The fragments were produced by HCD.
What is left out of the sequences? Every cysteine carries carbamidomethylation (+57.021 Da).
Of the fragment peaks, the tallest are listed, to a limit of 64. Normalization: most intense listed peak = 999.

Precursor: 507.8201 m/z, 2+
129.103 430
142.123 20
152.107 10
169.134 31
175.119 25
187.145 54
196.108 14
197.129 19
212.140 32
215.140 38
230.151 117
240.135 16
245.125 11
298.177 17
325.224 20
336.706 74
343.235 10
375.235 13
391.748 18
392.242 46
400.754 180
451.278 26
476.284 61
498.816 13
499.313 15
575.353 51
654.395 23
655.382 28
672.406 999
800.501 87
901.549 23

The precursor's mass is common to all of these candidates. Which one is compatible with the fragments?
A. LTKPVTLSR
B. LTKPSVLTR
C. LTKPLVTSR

A = LTKPVTLSR. Matches (b and y ions) = 12 for A, 10 for B and 10 for C.

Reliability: confident
Annotated peaks:
175.119	y1
187.145	a2
197.129	b2-18
212.140	internal TK-18
215.140	b2
230.151	internal TK
245.125	y2-17
298.177	internal PVT
325.224	b3-18
336.706	y6(2+)
343.235	b3
375.235	y3
391.748	y7-18(2+)
392.242	y7-17(2+)
400.754	y7(2+)
451.278	y8(2+)
476.284	y4
498.816	parent-18(2+)
575.353	y5
654.395	y6-18
655.382	y6-17
672.406	y6
800.501	y7
901.549	y8